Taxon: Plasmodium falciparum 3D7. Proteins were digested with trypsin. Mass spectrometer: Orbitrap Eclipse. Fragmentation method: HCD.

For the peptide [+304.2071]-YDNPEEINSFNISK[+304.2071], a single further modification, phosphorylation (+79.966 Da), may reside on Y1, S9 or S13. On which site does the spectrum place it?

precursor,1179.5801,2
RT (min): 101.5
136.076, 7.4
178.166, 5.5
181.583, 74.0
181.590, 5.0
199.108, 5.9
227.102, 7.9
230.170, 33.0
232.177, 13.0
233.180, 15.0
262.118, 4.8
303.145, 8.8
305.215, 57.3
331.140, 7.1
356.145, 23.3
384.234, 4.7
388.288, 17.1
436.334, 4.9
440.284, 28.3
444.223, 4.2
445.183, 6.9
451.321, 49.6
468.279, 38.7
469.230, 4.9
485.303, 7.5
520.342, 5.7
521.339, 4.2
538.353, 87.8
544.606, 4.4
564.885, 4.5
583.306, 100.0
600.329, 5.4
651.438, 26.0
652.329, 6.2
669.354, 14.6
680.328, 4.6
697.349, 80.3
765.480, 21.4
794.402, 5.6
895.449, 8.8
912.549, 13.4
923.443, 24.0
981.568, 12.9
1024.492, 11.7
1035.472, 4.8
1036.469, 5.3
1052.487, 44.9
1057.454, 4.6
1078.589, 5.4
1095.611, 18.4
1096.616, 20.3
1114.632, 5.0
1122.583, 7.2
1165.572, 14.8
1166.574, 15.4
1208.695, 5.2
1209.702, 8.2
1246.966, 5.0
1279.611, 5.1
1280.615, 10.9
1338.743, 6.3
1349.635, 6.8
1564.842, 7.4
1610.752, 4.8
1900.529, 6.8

site: S9 | peptide: [+304.2071]-YDNPEEINS[+79.9663]FNISK[+304.2071]. y2 at 538.353, y3 at 651.438 and y4 at 765.480: consistent with S9, not with S13. Checked against b2 at 583.306, b3 at 697.349 and b6 at 1052.487: S9 fits, no fit for Y1.

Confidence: firm
Ions assigned:
136.08: immonium Y
199.11: int(PE-CO)
227.10: int(PE)
262.12: int(FN)
305.22: cleaved tag
356.15: int(PEE)
440.28: a1
451.32: y1
468.28: b1
469.23: int(PEEI)
520.34: y2-H2O
538.35: y2
583.31: b2
651.44: y3
669.35: a3
680.33: b3-NH3
697.35: b3
765.48: y4
794.40: b4
895.45: a5
912.55: y5
923.44: b5
981.57: y6-H3PO4
1024.49: a6
1052.49: b6
1095.61: y7-H3PO4
1096.62: y7-H3PO4 13C
1165.57: b7
1166.57: b7 13C
1208.70: y8-H3PO4
1279.61: b8